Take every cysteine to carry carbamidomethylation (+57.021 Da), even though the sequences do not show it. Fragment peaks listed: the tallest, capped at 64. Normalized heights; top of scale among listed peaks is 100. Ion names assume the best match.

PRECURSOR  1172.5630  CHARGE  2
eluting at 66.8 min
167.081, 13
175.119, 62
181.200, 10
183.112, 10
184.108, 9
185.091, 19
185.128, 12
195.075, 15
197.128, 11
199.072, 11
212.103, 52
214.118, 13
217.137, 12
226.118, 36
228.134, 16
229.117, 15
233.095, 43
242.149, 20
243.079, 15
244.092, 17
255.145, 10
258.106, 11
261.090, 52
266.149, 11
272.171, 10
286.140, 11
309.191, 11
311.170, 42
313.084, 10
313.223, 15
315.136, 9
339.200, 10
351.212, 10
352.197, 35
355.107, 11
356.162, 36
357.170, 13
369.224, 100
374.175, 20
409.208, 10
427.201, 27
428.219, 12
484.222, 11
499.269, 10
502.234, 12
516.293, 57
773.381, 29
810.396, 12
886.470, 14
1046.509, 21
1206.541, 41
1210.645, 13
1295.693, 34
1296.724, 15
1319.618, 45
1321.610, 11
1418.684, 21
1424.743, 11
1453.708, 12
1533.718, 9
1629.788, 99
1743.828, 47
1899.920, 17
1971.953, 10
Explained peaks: 175.12 y1, 184.11 internal NP-CO, 185.13 internal LA, 212.10 internal NP, 214.12 internal VN, 228.13 internal AGV, 233.10 a2, 242.15 internal LQ, 243.08 b2-H2O, 255.15 y2-NH3, 258.11 internal QE, 261.09 b2, 272.17 y2, 311.17 internal VNP, 351.21 y3-H2O, 352.20 y3-NH3, 356.16 b3-H2O, 369.22 y3, 374.18 b3, 427.20 b4-H2O, 484.22 b5-H2O, 499.27 y4-NH3, 502.23 b5, 516.29 y4, 886.47 y7, 1046.51 y8, 1206.54 y9, 1319.62 y10, 1418.68 y11, 1629.79 y13, 1743.83 y14, 1899.92 y16
Peptide: EMLAGVNPNVICCLQEFPPR
Assignment confidence: firm, 99%
Mods: only the fixed ones; Calculated mass: 2343.1174 Da; Precursor error: -2.5 ppm; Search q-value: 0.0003; Order taken from the database: E1-M2, P8-N9, L14-E16

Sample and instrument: The protein sample was treated with trypsin for digestion. The experiment used HCD for fragmentation.